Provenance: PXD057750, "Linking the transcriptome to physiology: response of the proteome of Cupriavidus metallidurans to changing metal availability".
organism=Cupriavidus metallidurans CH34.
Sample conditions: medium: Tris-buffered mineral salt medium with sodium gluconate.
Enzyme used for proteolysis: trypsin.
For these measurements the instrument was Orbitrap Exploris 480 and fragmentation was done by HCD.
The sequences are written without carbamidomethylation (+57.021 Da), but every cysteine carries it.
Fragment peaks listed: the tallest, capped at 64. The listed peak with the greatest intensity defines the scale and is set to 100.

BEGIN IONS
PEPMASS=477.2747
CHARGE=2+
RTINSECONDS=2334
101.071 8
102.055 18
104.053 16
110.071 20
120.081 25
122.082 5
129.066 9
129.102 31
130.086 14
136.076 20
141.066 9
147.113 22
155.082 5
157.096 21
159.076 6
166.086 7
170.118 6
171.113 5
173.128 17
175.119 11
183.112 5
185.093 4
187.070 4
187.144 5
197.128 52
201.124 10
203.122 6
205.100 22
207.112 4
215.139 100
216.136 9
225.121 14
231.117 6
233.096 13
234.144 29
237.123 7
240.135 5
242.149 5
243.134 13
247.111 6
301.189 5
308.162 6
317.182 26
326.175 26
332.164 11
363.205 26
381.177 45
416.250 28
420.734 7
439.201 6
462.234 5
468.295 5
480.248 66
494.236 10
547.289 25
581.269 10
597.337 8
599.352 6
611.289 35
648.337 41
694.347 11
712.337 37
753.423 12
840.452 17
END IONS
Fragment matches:
147.113  y1
468.295  y4
597.337  y5
753.423  y7
840.452  y8
420.734  y8^2
201.124  b2
694.347  b7
129.102  y1-H2O
130.086  y1-NH3
183.112  b2-H2O
240.135  b3-H2O
173.128  a2
102.055  immonium E
110.071  immonium H
Best hit: LSGVEHAIK (confidence 90%)
PTMs: none
Intensity explained: 19%
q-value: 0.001
From protein: ABC-type branched-chain amino acid transport system, periplasmic component (Rmet_3153, Q1LIK1)
Protein positions: 199-207
Protein's organism: Cupriavidus metallidurans
Neutral mass: 952.535 Da